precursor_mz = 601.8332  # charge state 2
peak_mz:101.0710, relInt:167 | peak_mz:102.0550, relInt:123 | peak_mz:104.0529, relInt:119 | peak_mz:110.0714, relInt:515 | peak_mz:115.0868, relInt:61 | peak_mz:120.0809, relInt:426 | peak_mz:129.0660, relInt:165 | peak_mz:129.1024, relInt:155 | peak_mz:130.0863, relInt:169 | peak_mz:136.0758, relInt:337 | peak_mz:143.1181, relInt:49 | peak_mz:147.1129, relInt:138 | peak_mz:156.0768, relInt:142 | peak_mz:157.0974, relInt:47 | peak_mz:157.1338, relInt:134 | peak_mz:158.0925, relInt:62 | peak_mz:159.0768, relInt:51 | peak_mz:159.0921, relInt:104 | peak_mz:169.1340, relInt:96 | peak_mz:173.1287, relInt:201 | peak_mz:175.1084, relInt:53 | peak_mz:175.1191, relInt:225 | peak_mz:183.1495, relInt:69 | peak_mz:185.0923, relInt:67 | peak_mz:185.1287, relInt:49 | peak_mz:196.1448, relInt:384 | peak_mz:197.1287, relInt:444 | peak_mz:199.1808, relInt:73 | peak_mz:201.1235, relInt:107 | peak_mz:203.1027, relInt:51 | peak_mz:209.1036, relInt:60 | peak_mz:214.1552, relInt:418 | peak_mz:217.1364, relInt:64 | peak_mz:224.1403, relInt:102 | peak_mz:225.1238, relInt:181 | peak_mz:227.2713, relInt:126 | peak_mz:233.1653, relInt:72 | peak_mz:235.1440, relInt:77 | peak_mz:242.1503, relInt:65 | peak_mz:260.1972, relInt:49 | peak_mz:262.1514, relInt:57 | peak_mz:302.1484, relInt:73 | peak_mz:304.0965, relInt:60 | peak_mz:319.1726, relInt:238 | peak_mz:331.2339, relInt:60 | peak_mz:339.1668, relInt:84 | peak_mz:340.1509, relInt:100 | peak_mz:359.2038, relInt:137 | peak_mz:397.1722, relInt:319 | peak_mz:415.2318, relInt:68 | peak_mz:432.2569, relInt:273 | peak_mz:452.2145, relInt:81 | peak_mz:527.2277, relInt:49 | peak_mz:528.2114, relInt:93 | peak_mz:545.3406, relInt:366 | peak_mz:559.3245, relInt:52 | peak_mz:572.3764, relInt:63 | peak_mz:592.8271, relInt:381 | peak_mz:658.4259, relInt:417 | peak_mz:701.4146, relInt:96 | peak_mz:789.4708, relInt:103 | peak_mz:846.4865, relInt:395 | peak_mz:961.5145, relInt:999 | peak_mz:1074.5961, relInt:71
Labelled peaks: 175.1191 y1 +R, 262.1514 y2 +S, 319.1726 y3 +G, 432.2569 y4 +L, 545.3406 y5 +L, 658.4259 y6 +L, 789.4708 y7 +M, 846.4865 y8 +G, 961.5145 y9 +D, 1074.5961 y10 +I, 242.1503 b2 +QI, 158.0925 y1-NH3, 302.1484 y3-NH3, 415.2318 y4-NH3, 224.1403 b2-H2O, 225.1238 b2-NH3, 339.1668 b3-H2O, 340.1509 b3-NH3, 397.1722 b4-NH3, 527.2277 b5-H2O, 528.2114 b5-NH3, 101.0710 a1, 214.1552 a2, 592.8271 precursor-H2O++, 304.0965 DGM internal, 104.0529 M immonium
Interpretation: QIDGMLLLGSR
Est. probability: 99%
Modifications: none; Calculated monoisotopic mass: 1201.6489 Da; Mass error: +2.5 ppm; Intensity explained: 52%

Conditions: Protease for the digest: trypsin. Fragment ions were generated by HCD.